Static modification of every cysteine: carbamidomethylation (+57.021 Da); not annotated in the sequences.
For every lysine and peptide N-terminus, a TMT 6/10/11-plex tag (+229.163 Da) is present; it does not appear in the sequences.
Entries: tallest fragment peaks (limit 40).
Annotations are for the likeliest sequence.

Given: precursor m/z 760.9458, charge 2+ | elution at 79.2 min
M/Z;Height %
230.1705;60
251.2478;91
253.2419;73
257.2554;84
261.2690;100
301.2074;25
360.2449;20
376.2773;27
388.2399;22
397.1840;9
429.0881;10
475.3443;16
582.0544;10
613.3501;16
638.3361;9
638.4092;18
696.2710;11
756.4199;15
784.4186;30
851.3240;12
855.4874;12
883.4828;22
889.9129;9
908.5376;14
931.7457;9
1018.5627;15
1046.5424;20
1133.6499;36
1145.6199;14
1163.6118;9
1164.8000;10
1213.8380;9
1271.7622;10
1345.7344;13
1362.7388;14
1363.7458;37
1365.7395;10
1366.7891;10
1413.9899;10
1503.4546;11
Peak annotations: 376.2773 y1 | 475.3443 y2 | 638.4092 y3 | 908.5376 y6 | 1133.6499 y8 | 301.2074 b1 | 388.2399 b2 | 613.3501 b4 | 784.4186 b6 | 883.4828 b7 | 1046.5424 b8 | 1145.6199 b9 | 360.2449 a2 | 756.4199 a6 | 855.4874 a7 | 397.1840 internal-PQGN | 230.1705 tag ion
Peptide: ASPQGNVYVK - high
Modified residues: only the fixed ones
Error: +0.4 ppm
Cleavages seen: 7 of 9
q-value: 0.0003
Observed mass: 1519.877 Da
Stretches of unproven order: P3-Q4, G5-N6

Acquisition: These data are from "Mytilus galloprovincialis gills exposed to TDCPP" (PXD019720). The sample was sourced from Mytilus galloprovincialis. Sample conditions: run type: fraction series; material: gills; mixed conditions: control, solvent control (acetone) and TDCPP 10 µg/L at 7 and 28 days; extract: high pH reversed-phase peptide fraction; fraction: fraction 5. The proteins underwent trypsin digestion. Measurements were performed with LTQ Orbitrap Elite as the instrument.